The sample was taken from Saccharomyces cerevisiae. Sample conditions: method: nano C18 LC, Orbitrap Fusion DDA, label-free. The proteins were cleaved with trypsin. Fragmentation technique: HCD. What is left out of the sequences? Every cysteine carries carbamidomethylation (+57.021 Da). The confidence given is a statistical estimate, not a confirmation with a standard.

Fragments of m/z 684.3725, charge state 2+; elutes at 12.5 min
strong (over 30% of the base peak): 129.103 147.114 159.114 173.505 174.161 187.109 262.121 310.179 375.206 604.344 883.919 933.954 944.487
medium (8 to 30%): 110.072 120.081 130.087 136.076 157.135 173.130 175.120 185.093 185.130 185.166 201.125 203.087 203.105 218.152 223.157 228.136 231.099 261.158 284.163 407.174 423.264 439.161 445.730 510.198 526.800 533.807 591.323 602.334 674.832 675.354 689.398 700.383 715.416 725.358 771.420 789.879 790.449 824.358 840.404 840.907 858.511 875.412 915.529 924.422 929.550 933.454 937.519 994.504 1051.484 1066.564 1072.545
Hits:
- SLDHSIAQAAINK (99%)
Elemental formula: C58H98N18O20; Monoisotopic mass: 1366.7205 Da; Intensity explained: 19%; Taxon: Saccharomyces cerevisiae; Measured neutral mass: 1366.730 Da; Order not shown by the fragments: S1-L2, S5-I6, A7-A10
Fragment matches: Imm-H 110.07; y1-H2O 129.10; y1-NH3 130.09; y1 147.11; a2 173.13; b2 201.13; y2 261.16; y10++ 526.80; y7 715.42; y9 915.53; b10 994.50